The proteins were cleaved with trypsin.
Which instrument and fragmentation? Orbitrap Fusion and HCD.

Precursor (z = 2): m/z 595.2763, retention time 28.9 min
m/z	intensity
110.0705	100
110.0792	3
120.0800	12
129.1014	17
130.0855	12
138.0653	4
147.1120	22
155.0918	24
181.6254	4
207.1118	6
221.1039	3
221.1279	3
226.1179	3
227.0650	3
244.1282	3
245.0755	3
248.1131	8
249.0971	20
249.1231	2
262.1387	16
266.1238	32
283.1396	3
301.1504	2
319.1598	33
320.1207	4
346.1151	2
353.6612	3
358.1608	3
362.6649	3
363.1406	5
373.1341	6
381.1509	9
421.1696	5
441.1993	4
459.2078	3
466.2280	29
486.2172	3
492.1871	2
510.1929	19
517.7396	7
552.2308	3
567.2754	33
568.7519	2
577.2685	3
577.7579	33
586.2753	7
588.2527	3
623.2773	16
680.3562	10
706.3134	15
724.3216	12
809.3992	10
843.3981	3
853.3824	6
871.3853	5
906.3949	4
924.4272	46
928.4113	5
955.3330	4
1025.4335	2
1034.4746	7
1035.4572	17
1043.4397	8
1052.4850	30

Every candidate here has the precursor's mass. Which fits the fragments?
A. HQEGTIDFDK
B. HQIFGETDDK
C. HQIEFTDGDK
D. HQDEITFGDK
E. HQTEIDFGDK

D (HQDEITFGDK). The counts of b and y ions that match are 8 for A, 7 for B, 9 for C, 18 for D and 12 for E.

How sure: 99%
Peak labels: 147.11 y1; 262.14 y2; 319.16 y3; 466.23 y4; 567.28 y5; 680.36 y6; 809.40 y7; 924.43 y8; 1052.49 y9; 266.12 b2; 381.15 b3; 510.19 b4; 623.28 b5; 724.32 b6; 362.66 b6++; 871.39 b7; 928.41 b8; 1043.44 b9; 129.10 y1-H2O; 130.09 y1-NH3; 244.13 y2-H2O; 301.15 y3-H2O; 1034.47 y9-H2O; 1035.46 y9-NH3; 517.74 y9-H2O++; 248.11 b2-H2O; 249.10 b2-NH3; 363.14 b3-H2O; 706.31 b6-H2O; 353.66 b6-H2O++; 853.38 b7-H2O; 1025.43 b9-H2O; 843.40 a7; 586.28 precursor-H2O++; 221.13 internal TF-CO; 227.07 internal DE-H2O; 245.08 internal DE; 249.12 internal TF; 320.12 internal FGD; 358.16 internal DEI; 373.13 internal QDE; 421.17 internal TFGD; 459.21 internal DEIT; 486.22 internal QDEI; 110.07 Imm-H; 120.08 Imm-F